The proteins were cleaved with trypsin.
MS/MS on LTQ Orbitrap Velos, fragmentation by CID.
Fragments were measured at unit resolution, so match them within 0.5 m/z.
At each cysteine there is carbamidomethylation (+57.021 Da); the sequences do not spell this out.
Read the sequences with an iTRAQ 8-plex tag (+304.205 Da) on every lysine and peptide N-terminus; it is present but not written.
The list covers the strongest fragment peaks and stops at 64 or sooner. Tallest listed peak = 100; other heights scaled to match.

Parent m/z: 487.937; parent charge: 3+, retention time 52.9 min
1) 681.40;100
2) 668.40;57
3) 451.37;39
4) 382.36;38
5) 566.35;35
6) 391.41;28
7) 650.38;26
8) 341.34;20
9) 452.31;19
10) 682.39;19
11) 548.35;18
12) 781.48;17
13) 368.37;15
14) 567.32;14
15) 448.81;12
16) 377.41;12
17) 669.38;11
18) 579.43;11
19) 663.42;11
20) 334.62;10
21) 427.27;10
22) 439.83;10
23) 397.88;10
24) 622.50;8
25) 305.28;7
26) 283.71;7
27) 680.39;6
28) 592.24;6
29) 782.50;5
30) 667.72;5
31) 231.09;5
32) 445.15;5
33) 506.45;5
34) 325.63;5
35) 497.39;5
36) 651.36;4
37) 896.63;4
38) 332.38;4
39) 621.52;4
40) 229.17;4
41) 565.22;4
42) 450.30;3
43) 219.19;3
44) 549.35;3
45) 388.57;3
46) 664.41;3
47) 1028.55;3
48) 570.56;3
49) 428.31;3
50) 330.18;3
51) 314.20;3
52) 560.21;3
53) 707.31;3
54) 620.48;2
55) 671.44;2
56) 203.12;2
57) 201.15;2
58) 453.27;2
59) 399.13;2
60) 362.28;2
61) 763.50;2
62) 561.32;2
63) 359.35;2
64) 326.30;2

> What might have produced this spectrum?
1) FDTIDDK - almost certain

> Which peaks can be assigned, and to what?
283.71 y(2)^2
341.34 y(3)^2
382.36 b(4)-H2O^2
391.41 b(4)^2
397.88 y(4)^2
451.37 y(1)
548.35 y(2)-H2O
566.35 y(2)
650.38 b(3)-H2O
651.36 b(3)-H2O 13C
663.42 y(3)-H2O
668.40 b(3)
669.38 b(3) 13C
681.40 y(3)
682.39 y(3) 13C
763.50 b(4)-H2O
781.48 b(4)
782.50 b(4) 13C
896.63 b(5)

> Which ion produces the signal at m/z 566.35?
Identity of m/z 566.35: y(2) - the last 2 residues (DK), charge 1+.

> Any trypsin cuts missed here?
It has none.